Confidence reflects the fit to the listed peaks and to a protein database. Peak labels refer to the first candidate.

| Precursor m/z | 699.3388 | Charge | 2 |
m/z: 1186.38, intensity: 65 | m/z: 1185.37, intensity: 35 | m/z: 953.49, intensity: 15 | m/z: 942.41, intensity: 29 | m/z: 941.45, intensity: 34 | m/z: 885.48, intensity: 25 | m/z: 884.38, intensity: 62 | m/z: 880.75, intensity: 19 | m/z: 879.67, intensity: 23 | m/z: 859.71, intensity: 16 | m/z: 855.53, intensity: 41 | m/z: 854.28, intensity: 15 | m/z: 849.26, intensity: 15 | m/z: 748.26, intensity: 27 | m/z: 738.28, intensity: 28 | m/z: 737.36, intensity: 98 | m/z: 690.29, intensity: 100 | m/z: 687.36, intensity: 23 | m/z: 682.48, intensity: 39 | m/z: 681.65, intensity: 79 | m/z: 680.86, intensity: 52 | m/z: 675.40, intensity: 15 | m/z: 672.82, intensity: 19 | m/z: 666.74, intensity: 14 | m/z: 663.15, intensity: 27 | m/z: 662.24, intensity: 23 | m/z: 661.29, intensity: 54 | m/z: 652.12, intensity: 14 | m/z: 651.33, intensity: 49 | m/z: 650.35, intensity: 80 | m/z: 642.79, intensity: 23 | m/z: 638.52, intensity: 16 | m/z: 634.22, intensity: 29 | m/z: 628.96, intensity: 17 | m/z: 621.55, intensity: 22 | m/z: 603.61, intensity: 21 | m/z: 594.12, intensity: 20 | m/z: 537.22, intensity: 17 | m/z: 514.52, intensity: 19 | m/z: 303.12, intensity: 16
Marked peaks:
* 303.12 = y3
* 642.79 = y12 2+
* 650.35 = y6
* 661.29 = b6
* 662.24 = b6 isotope
* 690.29 = precursor-H2O 2+
* 737.36 = y7
* 738.28 = y7 isotope
* 748.26 = b7
* 884.38 = y8
* 885.48 = y8 isotope
* 941.45 = y9
* 1185.37 = y11
Best match: IVDEGFSPSYGAR
Confidence: 0.99
Mods: none
Elemental formula: C62H92N16O21
Explained intensity: 45%
Backbone bonds with an ion: 7 of 12
Protein: Uncharacterized protein (KP509_15G073100, A0A8T2T701)
Taxon: Ceratopteris richardii
Measured neutral mass: 1396.663 Da

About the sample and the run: Material from Ceratopteris richardii was analysed. Experimental condition: run type: fraction series; material: frond extract; extract: native extract, size exclusion chromatography. For digestion, trypsin was used. Mass spectrometer used: Orbitrap Fusion. Fragment tolerance: 0.5 m/z.